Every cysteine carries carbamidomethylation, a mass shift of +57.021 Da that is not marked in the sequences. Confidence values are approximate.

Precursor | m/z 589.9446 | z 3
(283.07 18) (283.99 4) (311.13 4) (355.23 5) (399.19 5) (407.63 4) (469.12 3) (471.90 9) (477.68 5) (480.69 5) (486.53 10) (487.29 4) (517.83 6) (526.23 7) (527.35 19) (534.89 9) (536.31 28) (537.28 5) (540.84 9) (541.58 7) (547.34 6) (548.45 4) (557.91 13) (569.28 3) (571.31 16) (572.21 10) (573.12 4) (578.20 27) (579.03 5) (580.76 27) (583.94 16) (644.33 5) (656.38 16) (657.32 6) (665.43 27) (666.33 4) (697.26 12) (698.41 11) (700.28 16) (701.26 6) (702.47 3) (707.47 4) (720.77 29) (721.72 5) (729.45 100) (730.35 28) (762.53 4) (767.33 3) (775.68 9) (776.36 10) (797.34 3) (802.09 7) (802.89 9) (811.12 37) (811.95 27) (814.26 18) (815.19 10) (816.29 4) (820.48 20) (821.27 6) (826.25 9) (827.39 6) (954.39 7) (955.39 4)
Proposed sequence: FYKEEEKNESEHAK
ID confidence: firm
Modified residues: none
Calculated monoisotopic mass: 1766.8111 Da
Matched intensity: 54%
Source protein: Phosphoglycerate kinase (KP509_10G078900, A0A8T2TYZ2)
Residues: 217-230
Taxon: Ceratopteris richardii
Observed mass: 1766.812 Da
Peak annotations:
283.07 → a2+
311.13 → b2+
355.23 → y3+
407.63 → y7++
471.90 → y8++
477.68 → b7++
527.35 → y9-H2O++
534.89 → b8++
536.31 → y9++
571.31 → y5+
583.94 → p-H2O+++
656.38 → y11-H2O++
665.43 → y11++
697.26 → b5+
700.28 → y6+
701.26 → y6+ M+1
707.47 → b11++
729.45 → y12++
775.68 → b12++
811.12 → y13++
814.26 → y7+
815.19 → y7+ M+1
826.25 → b6+
827.39 → b6+ M+1
954.39 → b7+
955.39 → b7+ M+1

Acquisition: Taxon: Ceratopteris richardii. Conditions of this sample: run type: fraction series; material: frond extract; extract: native extract, size exclusion chromatography. Digested with trypsin. Mass spectrometer: Orbitrap Fusion. The fragment scans are low resolution (about ±0.5 m/z).